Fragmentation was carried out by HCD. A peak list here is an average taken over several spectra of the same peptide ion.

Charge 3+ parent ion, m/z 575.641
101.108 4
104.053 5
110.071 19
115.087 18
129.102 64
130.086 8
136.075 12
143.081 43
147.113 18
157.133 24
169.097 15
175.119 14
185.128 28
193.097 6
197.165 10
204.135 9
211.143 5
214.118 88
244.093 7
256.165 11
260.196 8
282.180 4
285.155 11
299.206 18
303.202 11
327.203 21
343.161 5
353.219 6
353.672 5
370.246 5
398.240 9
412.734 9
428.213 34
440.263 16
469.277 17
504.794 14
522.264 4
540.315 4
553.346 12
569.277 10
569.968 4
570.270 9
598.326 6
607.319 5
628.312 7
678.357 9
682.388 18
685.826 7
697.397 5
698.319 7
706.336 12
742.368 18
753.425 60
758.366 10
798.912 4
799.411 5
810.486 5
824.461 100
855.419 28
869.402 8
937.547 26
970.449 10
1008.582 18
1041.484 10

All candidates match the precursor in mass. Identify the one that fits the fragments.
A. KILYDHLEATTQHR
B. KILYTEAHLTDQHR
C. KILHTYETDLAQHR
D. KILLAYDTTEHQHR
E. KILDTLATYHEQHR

E, which is KILDTLATYHEQHR. Looking at matched b and y ions, we get 4 for A, 4 for B, 4 for C, 6 for D and 11 for E.

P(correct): 99%
Fragment annotation: y1 175.119 | y4 569.277 | y5 706.336 | y5++ 353.672 | y6 869.402 | y7 970.449 | y8 1041.484 | y10++ 628.312 | y11++ 685.826 | y12++ 742.368 | y13++ 798.912 | a1 101.108 | prec-NH3+++ 569.968 | immonium H 110.071 | immonium Y 136.075 | y13++ isotope 799.411